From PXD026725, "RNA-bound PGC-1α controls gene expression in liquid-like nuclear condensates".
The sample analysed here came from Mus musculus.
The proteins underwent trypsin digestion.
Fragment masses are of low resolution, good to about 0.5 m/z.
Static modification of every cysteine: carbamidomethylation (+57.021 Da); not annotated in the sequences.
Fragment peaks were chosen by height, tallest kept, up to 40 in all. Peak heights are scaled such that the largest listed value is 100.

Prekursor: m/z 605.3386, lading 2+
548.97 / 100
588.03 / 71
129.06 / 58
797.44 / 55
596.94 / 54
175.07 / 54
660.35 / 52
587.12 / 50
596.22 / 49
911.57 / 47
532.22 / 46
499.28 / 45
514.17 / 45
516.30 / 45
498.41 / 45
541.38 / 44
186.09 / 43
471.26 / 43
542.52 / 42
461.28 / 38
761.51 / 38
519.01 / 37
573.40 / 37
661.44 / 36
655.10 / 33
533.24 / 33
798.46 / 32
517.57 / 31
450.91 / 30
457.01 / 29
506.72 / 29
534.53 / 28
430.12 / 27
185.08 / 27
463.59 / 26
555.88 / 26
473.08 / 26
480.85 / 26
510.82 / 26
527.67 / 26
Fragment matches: 175.07: y1; 532.22: y4; 660.35: y5; 797.44: y6; 911.57: y7; 548.97: y9(2+); 596.22: precursor-18(2+); 798.46: y6 M+1
Candidates: {"IGKNHKEVER": "99%"}
Protein match: Tight junction protein 1 (Tjp1, P39447)
Location: 562-571
Organism: Mus musculus
Precursor neutral mass: 1208.663 Da
Stretches of unproven order: G2-K3, E7-E9